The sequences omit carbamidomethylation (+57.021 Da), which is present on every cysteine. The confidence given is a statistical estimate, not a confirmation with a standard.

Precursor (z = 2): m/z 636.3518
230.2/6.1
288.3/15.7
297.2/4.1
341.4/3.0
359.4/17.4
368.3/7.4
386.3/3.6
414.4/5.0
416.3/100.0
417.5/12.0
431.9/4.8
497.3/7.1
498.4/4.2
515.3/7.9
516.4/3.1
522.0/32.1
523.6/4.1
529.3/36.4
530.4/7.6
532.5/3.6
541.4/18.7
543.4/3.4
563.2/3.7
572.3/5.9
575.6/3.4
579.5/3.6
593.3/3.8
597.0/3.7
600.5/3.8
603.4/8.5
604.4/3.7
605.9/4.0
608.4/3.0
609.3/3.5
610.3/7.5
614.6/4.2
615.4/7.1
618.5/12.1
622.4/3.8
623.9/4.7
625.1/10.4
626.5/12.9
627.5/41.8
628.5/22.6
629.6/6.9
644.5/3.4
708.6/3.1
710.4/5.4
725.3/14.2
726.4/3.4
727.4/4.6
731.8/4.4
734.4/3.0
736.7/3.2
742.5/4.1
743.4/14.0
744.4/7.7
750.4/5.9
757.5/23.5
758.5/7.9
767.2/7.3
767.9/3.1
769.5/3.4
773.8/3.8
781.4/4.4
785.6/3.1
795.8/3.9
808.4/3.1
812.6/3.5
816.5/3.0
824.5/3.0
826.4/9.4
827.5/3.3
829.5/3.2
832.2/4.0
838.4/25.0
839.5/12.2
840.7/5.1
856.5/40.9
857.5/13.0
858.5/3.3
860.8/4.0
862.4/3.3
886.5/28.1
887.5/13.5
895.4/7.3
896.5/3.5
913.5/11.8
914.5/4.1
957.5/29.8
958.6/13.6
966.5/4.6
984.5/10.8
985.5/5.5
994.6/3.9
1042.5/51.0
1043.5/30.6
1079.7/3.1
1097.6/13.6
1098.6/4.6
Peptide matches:
1. AGSVAEEVLGAIR [0.99]
PTMs: none | Chemical formula: C54H94N16O19 | Cleavages seen: 9 of 12 | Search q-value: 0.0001 | Neutral mass: 1270.689 Da | Order taken from the database: A1-V4
Fragment annotation: 288.3 y2 | 297.2 b4-H2O | 359.4 y3 | 368.3 b5-H2O | 386.3 b5 | 416.3 y4 | 417.5 y4 iso1 | 497.3 b6-H2O | 515.3 b6 | 516.4 b6 iso1 | 529.3 y5 | 530.4 y5 iso1 | 627.5 p-H2O++ | 628.5 y6 | 629.6 y6 iso1 | 725.3 b8-H2O | 726.4 b8-H2O iso1 | 743.4 b8 | 744.4 b8 iso1 | 757.5 y7 | 758.5 y7 iso1 | 838.4 b9-H2O | 839.5 b9-H2O iso1 | 856.5 b9 | 857.5 b9 iso1 | 886.5 y8 | 887.5 y8 iso1 | 913.5 b10 | 914.5 b10 iso1 | 957.5 y9 | 958.6 y9 iso1 | 966.5 b11-H2O | 984.5 b11 | 985.5 b11 iso1 | 1079.7 b12-H2O | 1097.6 b12 | 1098.6 b12 iso1

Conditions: Sample organism: Magallana gigas. Conditions of this sample: material: gill mitochondria; extract: phosphoprotein-enriched mitochondrial proteins. For digestion, trypsin was used. Fragment masses are of low resolution, good to about 0.5 m/z.